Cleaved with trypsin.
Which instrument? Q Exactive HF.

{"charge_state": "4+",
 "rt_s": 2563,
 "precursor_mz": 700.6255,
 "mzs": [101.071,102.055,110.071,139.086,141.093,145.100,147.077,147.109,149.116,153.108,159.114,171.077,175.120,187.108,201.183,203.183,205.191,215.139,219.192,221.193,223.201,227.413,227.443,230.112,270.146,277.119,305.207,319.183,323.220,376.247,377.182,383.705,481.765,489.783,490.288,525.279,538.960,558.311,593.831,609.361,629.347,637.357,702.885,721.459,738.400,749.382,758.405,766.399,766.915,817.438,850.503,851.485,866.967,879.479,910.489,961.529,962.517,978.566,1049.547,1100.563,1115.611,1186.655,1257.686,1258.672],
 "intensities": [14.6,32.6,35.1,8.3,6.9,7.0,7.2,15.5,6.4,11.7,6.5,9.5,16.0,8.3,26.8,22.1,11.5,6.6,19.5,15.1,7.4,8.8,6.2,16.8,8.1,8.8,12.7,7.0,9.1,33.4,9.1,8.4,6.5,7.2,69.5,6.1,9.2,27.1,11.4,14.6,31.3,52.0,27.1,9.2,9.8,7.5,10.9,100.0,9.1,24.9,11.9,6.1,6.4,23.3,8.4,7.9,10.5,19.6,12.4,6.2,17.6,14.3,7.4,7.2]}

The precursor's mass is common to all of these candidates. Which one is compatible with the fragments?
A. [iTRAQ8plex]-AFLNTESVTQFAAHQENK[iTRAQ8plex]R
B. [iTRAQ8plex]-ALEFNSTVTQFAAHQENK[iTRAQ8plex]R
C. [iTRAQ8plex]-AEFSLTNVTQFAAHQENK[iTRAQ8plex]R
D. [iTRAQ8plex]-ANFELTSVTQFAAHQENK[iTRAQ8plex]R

[iTRAQ8plex]-ANFELTSVTQFAAHQENK[iTRAQ8plex]R, listed as D. The number of matched b and y ions is 18 for A, 17 for B, 16 for C and 21 for D.

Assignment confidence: secure, 99%
Peak labels:
m/z 101.071: imm. Q
m/z 102.055: imm. E
m/z 110.071: imm. H
m/z 175.120: y1
m/z 187.108: internal SV
m/z 215.139: internal LT
m/z 230.112: internal TQ
m/z 277.119: internal FE
m/z 376.247: b1
m/z 377.182: internal TQF
m/z 489.783: y5++
m/z 490.288: b2
m/z 558.311: y6++
m/z 593.831: y7++
m/z 609.361: a3
m/z 629.347: y8++
m/z 637.357: b3
m/z 702.885: y9++
m/z 721.459: y3
m/z 749.382: b4-NH3
m/z 758.405: y10-NH3++
m/z 766.399: b4
m/z 766.915: y10++
m/z 817.438: y11++
m/z 850.503: y4
m/z 851.485: a5
m/z 866.967: y12++
m/z 879.479: b5
m/z 910.489: y13++
m/z 961.529: y5-NH3
m/z 962.517: b6-H2O
m/z 978.566: y5
m/z 1049.547: b7-H2O
m/z 1115.611: y6
m/z 1186.655: y7
m/z 1257.686: y8